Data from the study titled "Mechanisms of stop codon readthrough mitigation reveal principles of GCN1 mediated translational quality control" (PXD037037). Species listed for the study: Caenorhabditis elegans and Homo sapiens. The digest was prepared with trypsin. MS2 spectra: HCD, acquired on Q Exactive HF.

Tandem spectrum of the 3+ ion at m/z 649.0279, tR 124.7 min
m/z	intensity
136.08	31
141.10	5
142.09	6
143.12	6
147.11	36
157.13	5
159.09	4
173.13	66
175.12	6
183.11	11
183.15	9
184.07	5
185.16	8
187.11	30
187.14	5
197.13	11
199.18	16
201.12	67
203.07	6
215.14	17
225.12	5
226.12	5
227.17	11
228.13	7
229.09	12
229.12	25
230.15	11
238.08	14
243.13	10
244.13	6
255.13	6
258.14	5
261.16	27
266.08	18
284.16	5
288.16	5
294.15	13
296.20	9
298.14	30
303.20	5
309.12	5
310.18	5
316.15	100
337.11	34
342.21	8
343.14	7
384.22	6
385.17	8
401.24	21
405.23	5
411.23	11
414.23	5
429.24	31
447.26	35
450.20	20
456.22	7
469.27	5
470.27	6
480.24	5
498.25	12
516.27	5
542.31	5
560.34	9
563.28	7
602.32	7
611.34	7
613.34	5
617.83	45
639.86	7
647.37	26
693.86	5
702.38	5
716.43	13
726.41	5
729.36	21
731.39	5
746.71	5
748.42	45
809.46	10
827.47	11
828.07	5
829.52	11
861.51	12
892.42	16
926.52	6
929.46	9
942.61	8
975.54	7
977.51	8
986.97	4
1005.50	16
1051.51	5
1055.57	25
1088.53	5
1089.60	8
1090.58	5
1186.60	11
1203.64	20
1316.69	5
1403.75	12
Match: ISDLISINNNLTSIK(cm)NK (favoured, 75%)
Measured neutral mass: 1944.062 Da
Identified fragments: 147.11: y1; 261.16: y2; 447.26: y3; 560.34: y4; 647.37: y5; 748.42: y6; 861.51: y7; 975.54: y8; 1089.60: y9; 1203.64: y10; 602.32: y10^2; 1403.75: y12; 702.38: y12^2; 201.12: b2; 316.15: b3; 429.24: b4; 244.13: y2-NH3; 731.39: y6-NH3; 1186.60: y10-NH3; 693.86: y12-NH3^2; 183.11: b2-H2O; 298.14: b3-H2O; 411.23: b4-H2O; 611.34: b6-H2O; 173.13: a2; 288.16: a3; 401.24: a4; 187.14: int. LT-CO; 197.13: int. LT-H2O; 199.18: int. LI-CO; 203.07: int. SD; 215.14: int. LT; 227.17: int. LI; 228.13: int. IN; 229.09: int. NN; 229.12: int. DL; 343.14: int. NNN; 414.23: int. IK(cm)N; 456.22: int. INNN